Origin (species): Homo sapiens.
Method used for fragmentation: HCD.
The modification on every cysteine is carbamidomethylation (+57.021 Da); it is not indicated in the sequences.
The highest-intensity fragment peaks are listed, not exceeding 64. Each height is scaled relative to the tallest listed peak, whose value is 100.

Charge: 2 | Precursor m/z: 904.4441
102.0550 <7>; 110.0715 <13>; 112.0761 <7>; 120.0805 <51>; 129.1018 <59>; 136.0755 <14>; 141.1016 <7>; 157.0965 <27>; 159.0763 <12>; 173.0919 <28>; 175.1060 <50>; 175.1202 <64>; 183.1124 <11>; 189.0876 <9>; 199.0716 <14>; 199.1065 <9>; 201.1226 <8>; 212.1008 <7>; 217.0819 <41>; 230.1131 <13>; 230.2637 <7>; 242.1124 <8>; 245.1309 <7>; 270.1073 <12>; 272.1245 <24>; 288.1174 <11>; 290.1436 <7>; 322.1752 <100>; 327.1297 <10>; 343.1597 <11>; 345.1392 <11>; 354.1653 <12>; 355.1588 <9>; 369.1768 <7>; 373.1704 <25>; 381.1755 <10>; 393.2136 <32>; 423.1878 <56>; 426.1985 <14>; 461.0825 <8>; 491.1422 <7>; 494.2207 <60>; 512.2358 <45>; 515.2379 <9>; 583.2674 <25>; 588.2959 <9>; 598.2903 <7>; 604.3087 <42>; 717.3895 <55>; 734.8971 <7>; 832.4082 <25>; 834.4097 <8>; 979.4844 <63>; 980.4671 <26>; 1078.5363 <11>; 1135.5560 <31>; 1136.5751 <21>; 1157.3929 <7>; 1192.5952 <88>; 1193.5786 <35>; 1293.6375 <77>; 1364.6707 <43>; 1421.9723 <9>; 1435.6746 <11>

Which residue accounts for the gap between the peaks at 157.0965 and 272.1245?
That is a gap of 115.0280, so it matches aspartate (D) (residue mass 115.0269).

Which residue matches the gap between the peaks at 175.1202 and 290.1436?
Gap of 115.0234 observed, consistent with residue mass 115.0269 for aspartate (D).

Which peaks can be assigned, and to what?
y1 +R	175.1202
y2 +D	290.1436
y5 +SNL	604.3087
y6 +I	717.3895
y7 +D	832.4082
y8 +F	979.4844
y9 +V	1078.5363
y10 +G	1135.5560
y11 +G	1192.5952
y12 +T	1293.6375
y13 +A	1364.6707
b2 +GV	157.0965
b3 +D	272.1245
b4 +T	373.1704
b6 +AA	515.2379
y11-NH3^2	588.2959
b4-H2O	355.1588
b5-H2O	426.1985
b7-H2O	598.2903
a2	129.1018
internal TG	159.0763
internal TA	173.0919
internal IS-H2O	183.1124
internal DT-CO	189.0876
internal DT-H2O	199.0716
internal IS	201.1226
internal ATG-H2O	212.1008
internal DT	217.0819
internal ATG	230.1131
internal DTA-H2O	270.1073
internal DTA	288.1174
internal NLD	343.1597
imm(F)	120.0805

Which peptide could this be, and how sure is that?
GVDTAATGGVFDISNLDR
P(correct): 0.99

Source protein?
Creatine kinase U-type, mitochondrial (CKMT1A, P12532), residues 357 to 374.

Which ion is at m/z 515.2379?
m/z 515.2379 corresponds to b6, i.e. the first 6 residues (GVDTAA), charge 1+.